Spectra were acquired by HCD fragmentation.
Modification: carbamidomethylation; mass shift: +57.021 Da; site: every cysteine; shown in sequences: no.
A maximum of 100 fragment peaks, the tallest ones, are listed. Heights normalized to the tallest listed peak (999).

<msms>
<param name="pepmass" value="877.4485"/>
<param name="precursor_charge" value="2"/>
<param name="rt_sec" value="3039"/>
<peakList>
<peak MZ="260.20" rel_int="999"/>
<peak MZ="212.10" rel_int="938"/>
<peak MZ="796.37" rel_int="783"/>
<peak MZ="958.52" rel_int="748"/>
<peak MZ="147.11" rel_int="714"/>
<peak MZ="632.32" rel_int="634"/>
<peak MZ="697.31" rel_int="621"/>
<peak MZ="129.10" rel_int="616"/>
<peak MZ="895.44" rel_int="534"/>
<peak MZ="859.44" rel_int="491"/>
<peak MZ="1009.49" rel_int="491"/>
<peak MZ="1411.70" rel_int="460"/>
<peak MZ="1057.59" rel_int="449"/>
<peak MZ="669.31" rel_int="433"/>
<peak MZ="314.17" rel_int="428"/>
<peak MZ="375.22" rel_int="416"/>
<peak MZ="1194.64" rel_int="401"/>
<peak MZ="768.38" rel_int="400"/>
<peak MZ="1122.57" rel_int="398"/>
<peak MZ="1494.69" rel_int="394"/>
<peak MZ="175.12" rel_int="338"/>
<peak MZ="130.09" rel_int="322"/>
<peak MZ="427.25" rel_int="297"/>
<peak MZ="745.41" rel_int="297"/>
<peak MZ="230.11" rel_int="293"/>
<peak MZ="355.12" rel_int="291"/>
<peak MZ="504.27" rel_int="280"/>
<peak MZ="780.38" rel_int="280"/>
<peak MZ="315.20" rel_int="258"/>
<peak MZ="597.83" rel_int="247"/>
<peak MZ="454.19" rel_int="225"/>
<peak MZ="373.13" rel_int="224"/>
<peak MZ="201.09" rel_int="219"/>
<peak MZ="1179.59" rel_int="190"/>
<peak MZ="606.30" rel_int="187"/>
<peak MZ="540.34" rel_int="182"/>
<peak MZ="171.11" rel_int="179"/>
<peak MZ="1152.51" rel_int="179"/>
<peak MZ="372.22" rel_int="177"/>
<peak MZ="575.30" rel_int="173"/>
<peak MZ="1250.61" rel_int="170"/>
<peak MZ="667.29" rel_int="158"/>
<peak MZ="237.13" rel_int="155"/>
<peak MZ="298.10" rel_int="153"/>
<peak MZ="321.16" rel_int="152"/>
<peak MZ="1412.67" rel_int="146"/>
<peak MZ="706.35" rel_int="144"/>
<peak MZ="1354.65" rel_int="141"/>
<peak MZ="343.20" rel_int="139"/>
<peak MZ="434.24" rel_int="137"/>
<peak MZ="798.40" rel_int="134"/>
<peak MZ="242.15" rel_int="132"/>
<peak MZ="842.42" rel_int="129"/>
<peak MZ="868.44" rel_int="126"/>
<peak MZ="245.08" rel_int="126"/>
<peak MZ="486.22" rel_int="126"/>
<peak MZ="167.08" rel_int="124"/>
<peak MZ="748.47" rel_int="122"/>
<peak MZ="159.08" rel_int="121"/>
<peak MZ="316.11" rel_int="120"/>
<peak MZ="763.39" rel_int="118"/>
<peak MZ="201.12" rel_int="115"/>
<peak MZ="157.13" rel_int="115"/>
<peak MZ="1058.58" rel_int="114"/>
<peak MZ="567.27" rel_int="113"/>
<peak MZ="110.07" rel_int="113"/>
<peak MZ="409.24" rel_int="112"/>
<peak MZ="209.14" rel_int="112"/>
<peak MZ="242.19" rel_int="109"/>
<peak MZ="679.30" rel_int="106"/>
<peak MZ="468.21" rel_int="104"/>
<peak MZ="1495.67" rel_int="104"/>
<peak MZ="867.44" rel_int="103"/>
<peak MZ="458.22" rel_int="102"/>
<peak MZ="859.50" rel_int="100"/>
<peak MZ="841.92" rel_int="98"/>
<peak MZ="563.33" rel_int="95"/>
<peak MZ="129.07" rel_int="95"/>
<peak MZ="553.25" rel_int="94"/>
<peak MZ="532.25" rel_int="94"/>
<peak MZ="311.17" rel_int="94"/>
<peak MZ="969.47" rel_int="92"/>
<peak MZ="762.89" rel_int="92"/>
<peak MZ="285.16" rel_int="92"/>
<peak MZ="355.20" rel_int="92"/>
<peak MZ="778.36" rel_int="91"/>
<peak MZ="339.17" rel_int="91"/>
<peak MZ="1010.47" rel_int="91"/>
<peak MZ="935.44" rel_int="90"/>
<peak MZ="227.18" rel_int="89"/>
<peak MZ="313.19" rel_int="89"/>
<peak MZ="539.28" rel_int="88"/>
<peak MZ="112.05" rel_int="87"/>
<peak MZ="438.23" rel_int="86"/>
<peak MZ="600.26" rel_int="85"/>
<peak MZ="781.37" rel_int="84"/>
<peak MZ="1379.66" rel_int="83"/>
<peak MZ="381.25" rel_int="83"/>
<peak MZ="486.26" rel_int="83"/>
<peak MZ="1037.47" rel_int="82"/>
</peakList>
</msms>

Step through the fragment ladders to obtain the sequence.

The precursor's neutral mass is 1752.882 Da, given m/z 877.4485 and charge 2+.

y ions read from the C-terminal end; the starting point is water plus a proton (19.018):
y1 147.11: +128.09 = K
y2 260.20: +113.09 = L/I
y3 375.22: +115.02 = D
y4 504.27: +129.05 = E
y5 575.30: +71.03 = A
y6 632.32: +57.02 = G
y7 745.41: +113.09 = L/I
y8 859.44: +114.03 = N
y9 958.52: +99.08 = V
y10 1057.59: +99.07 = V
y11 1194.64: +137.05 = H
y13 1411.70: +217.06 = a gap that could be C(+57.02) + G
From the last y ion up to MH+: 342.19 = a gap that could be R + W

Start at 1.007 (a proton) and follow the b series from the N-terminus:
b2 159.08: +158.07 = a gap that could be A + S, or G + T
b3 230.11: +71.03 = A
b4 343.20: +113.09 = L/I
b ion 697.31: +354.11 = a gap of unknown composition
b ion 796.37: +99.06 = V
b ion 895.44: +99.07 = V
b ion 1009.49: +114.05 = N
b ion 1122.57: +113.08 = L/I
b ion 1179.59: +57.02 = G
b ion 1379.66: +200.07 = a gap that could be A + E
b ion 1494.69: +115.03 = D
Last b ion to whole peptide (MH+, less water): 241.19 = a gap that could be K + L/I

The steps fix <158.07>AL<217.06>HVVNLGAEDLK, where a mass stands for residues that they leave open. Mass does not tell L from I, so L stands for either.

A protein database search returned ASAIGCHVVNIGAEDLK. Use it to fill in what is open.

Gap 158.07 -> AS (158.069)
Gap 217.06 -> GC[Carbamidomethyl] (217.052)
Whole peptide: calculated 1752.883 Da, measured 1752.882.

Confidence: confident
What each peak is: imm. H 110.07; internal-GA 129.07; y1-18 129.10; y1-17 130.09; y1 147.11; b2 159.08; internal-IG 171.11; internal-AE 201.09; internal-HV-28 209.14; b3-18 212.10; b3 230.11; internal-HV 237.13; internal-AIG 242.15; y2-18 242.19; internal-ED 245.08; y2 260.20; internal-NIG 285.16; internal-CH 298.10; internal-VVN 313.19; a4 315.20; internal-AED 316.11; b4 343.20; internal-GCH 355.12; internal-GAED 373.13; y3 375.22; internal-GCHV 454.19; y4-18 486.26; y4 504.27; y5 575.30; y11^2 597.83; y6 632.32; a7 669.31; b7-18 679.30; b7 697.31; y13^2 706.35; y7 745.41; y14^2 762.89; y14^2 iso1 763.39; a8 768.38; b8-18 778.36; b8 796.37; y16^2 841.92; y8-17 842.42; y8 859.44; a9 867.44; parent-18^2 868.44; b9 895.44; y9 958.52; b10 1009.49; y10 1057.59; b11 1122.57; b12 1179.59; y11 1194.64; b14 1379.66; y13 1411.70; b15 1494.69